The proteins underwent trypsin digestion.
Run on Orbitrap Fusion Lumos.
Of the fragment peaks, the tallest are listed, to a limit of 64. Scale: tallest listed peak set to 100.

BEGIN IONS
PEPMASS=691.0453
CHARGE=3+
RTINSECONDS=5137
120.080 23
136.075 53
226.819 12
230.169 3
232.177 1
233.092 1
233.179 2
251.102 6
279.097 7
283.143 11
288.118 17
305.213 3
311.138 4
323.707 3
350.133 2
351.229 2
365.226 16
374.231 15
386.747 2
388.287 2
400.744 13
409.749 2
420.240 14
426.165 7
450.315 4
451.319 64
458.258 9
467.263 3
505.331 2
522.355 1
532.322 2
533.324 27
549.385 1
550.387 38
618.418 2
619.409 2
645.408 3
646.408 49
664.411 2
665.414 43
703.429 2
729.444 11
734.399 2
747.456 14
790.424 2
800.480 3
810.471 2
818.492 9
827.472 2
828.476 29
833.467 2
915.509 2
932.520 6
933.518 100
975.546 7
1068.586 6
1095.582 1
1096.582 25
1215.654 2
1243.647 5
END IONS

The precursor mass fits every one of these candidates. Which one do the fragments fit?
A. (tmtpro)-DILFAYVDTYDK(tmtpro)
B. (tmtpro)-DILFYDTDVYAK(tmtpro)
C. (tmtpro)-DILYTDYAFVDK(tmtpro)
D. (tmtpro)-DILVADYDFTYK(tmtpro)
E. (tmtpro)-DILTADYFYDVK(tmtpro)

(tmtpro)-DILTADYFYDVK(tmtpro) (E). Series b and y, matched ions: 4 for A, 5 for B, 5 for C, 4 for D and 13 for E.

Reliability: 99%
Assignments:
immonium F: 120.080
immonium Y: 136.075
int DY-CO: 251.102
int DY: 279.097
int YF-CO: 283.143
int TAD: 288.118
whole tag: 305.213
int YF: 311.138
int ADY: 350.133
b1: 420.240
int DYF: 426.165
y1: 451.319
a2: 505.331
b2: 533.324
y2: 550.387
a3: 618.418
b3: 646.408
y3: 665.414
b4-H2O: 729.444
b4: 747.456
b5-H2O: 800.480
y4-H2O: 810.471
b5: 818.492
y4: 828.476
b6-H2O: 915.509
b6: 933.518
y5: 975.546
a7: 1068.586
b7: 1096.582
a8: 1215.654
b8: 1243.647